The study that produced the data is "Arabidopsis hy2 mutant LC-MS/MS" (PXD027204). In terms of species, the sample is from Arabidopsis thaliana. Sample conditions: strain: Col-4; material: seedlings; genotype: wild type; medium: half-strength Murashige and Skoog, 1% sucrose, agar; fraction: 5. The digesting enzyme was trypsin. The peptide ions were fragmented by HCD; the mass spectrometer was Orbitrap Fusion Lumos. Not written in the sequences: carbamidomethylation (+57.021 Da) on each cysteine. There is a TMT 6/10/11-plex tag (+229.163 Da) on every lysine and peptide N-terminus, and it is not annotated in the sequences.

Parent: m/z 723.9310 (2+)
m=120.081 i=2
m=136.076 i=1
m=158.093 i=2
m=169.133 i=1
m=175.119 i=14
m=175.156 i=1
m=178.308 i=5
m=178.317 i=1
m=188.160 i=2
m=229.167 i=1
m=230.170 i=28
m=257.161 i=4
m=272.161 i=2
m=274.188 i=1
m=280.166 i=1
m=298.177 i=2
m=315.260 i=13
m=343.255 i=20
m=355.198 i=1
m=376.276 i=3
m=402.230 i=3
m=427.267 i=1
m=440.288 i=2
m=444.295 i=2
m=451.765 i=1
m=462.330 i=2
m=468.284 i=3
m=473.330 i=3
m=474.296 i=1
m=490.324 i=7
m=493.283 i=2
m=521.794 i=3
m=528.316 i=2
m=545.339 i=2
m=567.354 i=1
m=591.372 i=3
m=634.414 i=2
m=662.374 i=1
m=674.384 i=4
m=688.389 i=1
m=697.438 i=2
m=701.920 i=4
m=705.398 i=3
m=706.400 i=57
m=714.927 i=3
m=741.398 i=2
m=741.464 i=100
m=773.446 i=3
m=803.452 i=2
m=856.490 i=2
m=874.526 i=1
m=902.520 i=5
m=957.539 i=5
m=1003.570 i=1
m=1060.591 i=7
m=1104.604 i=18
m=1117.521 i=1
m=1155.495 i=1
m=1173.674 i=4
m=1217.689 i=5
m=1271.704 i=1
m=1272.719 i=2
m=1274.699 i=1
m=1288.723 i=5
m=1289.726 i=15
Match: IFTDPVTGLVR, probability 99%
Modifications: only the fixed ones; Theoretical neutral mass: 1445.8445 Da; Backbone bonds with an ion: 10 of 10; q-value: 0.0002
Fragment assignments: {"y1": 175.119, "y2": 274.188, "y4": 444.295, "y5": 545.339, "y7": 741.464, "y8": 856.490, "y9": 957.539, "y10": 1104.604, "b1": 343.255, "b2": 490.324, "b3": 591.372, "b4": 706.400, "b5": 803.452, "b6": 902.520, "b7": 1003.570, "b8": 1060.591, "b9": 1173.674, "y1-NH3": 158.093, "y2-NH3": 257.161, "y4-NH3": 427.267, "y5-NH3": 528.316, "b4-H2O": 688.389, "a1": 315.260, "a2": 462.330, "a6": 874.526, "precursor-H2O(2+)": 714.927, "int. TGL": 272.161, "int. PVT-H2O": 280.166, "int. PVT": 298.177, "int. PVTG": 355.198, "int. PVTGL": 468.284, "int. PVTGLV": 567.354, "immonium F": 120.081, "intact tag": 230.170}